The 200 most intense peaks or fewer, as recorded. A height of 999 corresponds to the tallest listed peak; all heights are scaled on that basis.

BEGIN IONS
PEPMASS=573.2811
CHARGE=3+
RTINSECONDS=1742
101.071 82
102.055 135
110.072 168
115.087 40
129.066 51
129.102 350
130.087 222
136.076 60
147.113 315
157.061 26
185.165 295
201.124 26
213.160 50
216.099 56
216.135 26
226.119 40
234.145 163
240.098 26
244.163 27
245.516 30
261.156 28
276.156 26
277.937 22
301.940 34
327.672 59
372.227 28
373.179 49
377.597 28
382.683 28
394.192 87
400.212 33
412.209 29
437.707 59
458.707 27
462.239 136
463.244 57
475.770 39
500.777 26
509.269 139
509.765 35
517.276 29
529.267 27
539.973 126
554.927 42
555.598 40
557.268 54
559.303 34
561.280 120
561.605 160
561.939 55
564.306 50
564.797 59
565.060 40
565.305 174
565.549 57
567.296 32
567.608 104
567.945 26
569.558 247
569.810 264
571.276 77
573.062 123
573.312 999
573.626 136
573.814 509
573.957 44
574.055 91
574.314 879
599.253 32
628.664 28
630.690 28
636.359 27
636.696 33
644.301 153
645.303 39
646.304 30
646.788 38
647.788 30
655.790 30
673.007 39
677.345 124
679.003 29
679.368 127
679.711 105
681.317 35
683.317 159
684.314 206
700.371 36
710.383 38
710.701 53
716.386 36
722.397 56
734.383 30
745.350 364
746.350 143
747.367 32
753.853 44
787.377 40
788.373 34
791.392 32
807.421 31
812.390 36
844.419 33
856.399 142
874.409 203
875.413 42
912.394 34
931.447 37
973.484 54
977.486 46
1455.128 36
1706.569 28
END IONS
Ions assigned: 147.113 = y1 +K, 276.156 = y2 +E, 557.268 = y5 +SGH, 644.301 = y6 +S, 745.350 = y7 +T, 373.179 = y7^2+, 844.419 = y8 +V, 931.447 = y9 +S, 787.377 = b7, 394.192 = b7^2+, 874.409 = b8 +S, 437.707 = b8^2+, 973.484 = b9 +V, 129.102 = y1-H2O, 130.087 = y1-NH3, 856.399 = b8-H2O, 567.608 = prec-NH3^3+, 102.055 = imm. E, 110.072 = imm. H, 567.945 = prec-NH3^3+ M+1, 645.303 = y6 M+1, 646.304 = y6 M+2, 746.350 = y7 M+1, 875.413 = b8 M+1
ID: TRPESICSVTSSGHEK (confident)
Modified residues: none | Molecular formula: C69H116N22O27S | Calculated mass: 1716.8101 Da | Error: +6.6 ppm | Intensity explained: 27% | Bonds covered: 7 of 15 | From protein: Pleckstrin homology domain containing, family A member 5 (Plekha5, E9Q6H8) | Protein positions: 474-489 | Observed mass: 1716.821 Da | Stretches of unproven order: T1-C7, S12-H14

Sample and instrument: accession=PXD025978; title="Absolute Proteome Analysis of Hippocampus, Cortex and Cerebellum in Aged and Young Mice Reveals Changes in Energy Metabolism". The sample was taken from Mus musculus. Proteolysis: trypsin. Instrument: Q Exactive HF; fragmentation: HCD.